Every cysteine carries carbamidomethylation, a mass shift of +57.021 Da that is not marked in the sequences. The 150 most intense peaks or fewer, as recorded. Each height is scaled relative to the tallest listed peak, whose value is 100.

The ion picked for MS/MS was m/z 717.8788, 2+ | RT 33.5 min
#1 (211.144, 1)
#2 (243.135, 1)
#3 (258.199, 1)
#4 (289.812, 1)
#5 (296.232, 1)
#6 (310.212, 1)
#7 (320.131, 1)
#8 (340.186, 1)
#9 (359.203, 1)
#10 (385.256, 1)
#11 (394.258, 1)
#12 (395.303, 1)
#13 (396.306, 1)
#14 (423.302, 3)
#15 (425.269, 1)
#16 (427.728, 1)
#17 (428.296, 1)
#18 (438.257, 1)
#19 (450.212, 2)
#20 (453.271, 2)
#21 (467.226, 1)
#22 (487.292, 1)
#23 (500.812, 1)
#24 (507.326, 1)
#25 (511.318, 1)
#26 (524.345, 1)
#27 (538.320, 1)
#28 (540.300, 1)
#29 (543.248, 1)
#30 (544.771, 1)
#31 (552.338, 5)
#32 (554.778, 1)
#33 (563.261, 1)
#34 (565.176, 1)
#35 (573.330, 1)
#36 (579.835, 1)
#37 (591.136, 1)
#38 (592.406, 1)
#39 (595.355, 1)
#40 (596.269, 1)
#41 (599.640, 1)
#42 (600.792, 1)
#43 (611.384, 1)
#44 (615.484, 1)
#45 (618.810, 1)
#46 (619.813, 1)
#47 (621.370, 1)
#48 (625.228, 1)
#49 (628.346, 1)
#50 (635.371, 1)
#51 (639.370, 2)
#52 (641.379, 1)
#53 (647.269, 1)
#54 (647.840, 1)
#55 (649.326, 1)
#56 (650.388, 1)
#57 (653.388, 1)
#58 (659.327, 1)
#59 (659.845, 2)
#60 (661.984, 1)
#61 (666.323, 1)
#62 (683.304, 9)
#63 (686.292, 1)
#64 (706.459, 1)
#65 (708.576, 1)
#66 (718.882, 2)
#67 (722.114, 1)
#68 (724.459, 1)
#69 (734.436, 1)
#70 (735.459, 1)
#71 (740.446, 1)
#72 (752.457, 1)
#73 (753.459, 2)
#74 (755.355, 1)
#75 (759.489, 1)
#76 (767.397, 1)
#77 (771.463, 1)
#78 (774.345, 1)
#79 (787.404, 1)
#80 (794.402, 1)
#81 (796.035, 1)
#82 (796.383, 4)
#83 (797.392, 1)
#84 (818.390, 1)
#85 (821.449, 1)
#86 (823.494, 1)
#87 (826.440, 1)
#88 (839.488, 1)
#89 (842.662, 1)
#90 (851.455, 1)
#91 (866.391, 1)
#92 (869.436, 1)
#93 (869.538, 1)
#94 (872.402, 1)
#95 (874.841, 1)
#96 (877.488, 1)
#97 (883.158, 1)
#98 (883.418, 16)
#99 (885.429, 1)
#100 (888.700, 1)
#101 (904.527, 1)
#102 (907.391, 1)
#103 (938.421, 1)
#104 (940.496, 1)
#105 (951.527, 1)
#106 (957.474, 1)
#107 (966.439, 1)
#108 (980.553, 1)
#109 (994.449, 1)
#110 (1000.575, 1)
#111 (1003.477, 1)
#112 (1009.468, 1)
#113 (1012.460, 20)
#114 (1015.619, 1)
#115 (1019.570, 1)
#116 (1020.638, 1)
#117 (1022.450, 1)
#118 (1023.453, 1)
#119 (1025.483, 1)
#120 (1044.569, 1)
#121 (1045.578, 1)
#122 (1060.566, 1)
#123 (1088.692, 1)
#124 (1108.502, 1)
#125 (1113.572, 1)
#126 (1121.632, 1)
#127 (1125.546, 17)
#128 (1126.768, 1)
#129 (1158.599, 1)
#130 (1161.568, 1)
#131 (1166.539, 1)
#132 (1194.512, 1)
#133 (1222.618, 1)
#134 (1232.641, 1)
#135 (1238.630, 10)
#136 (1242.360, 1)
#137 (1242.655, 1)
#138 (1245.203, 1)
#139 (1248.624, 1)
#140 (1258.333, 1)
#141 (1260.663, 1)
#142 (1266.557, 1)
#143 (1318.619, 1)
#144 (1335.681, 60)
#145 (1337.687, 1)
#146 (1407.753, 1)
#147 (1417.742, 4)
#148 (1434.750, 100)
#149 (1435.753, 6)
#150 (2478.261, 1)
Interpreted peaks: 467.226 y3 | 596.269 y4 | 683.304 y5 | 796.383 y6 | 883.418 y7 | 1012.460 y8 | 1125.546 y9 | 1238.630 y10 | 1335.681 y11 | 310.212 b3 | 423.302 b4 | 552.338 b5 | 639.370 b6 | 752.457 b7 | 839.488 b8 | 866.391 y7-NH3 | 994.449 y8-H2O | 395.303 a4 | 524.345 a5 | 724.459 a7 | 1434.750 parent | 211.144 PL internal | 243.135 LE internal | 453.271 PLLE internal | 540.300 PLLES internal | 653.388 PLLESL internal | 797.392 y6 M+1 | 1435.753 parent M+1
Best match: VPLLESLSEYER 0.99
Mods: none
Matched intensity: 81%
Bonds covered: 9 of 11
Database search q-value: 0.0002
Observed mass: 1433.743 Da

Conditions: The sample originates from Phytophthora nicotianae. The study asks which membrane proteins of Phytophthora parasitica zoospores could mediate environmental sensing, and whether they are polarized between flagella and cell body. Flagella and cell bodies were separated by vortexing, enriched for membrane proteins, gel-fractionated into bands and analysed by label-free LC-MS/MS in four biological replicates per fraction. Sample conditions: material: zoospore flagella membrane fraction; time: zoospore stage; medium: V8 liquid medium, then 2% water agar for 7 days, zoospores released in water; extract: membrane-enriched (Mem-PER), SDS-PAGE gel band in-gel tryptic digest. Peptides were produced with trypsin as the protease. Instrument used: timsTOF Pro.